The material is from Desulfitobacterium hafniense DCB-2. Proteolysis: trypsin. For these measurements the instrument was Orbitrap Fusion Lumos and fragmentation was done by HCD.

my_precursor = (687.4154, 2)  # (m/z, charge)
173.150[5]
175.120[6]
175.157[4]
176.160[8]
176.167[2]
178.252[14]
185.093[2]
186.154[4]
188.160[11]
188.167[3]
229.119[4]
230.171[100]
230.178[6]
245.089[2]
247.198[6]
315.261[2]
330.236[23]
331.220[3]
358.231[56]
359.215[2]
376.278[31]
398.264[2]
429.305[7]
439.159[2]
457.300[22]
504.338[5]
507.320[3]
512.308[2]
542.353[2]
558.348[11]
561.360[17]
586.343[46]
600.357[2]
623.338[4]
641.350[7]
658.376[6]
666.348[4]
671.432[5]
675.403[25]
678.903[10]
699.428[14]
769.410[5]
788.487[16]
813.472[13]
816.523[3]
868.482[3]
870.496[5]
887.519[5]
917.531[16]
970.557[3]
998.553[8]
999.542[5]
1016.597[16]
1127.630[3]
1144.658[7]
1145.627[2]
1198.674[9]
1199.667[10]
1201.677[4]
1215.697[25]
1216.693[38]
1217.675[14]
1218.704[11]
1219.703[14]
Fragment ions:
| m/z | ion |
|---|---|
| 376.278 | y1 |
| 504.338 | y2 |
| 561.360 | y3 |
| 675.403 | y4 |
| 788.487 | y5 |
| 917.531 | y6 |
| 1016.597 | y7 |
| 358.231 | b1 |
| 457.300 | b2 |
| 586.343 | b3 |
| 699.428 | b4 |
| 813.472 | b5 |
| 870.496 | b6 |
| 998.553 | b7 |
| 658.376 | y4-NH3 |
| 330.236 | a1 |
| 429.305 | a2 |
| 558.348 | a3 |
| 671.432 | a4 |
| 970.557 | a7 |
| 678.903 | p-NH3 2+ |
| 229.119 | int(VE) |
| 230.171 | intact tag |
Peptide call: [TMT6plex]-QVEINGQK[TMT6plex] - 0.99
PTMs: a TMT 6/10/11-plex tag on the N-terminus and a TMT 6/10/11-plex tag on K8 | Chemical formula: C54[13C]8H106N14[15N]2O18 | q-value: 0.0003 | From protein: Translation initiation factor IF-2 (infB, Q24UI6) | Location: 514-521 | Neutral mass: 1372.816 Da | Cleavage: one end was not made by the enzyme | Residues the ladder does not order: none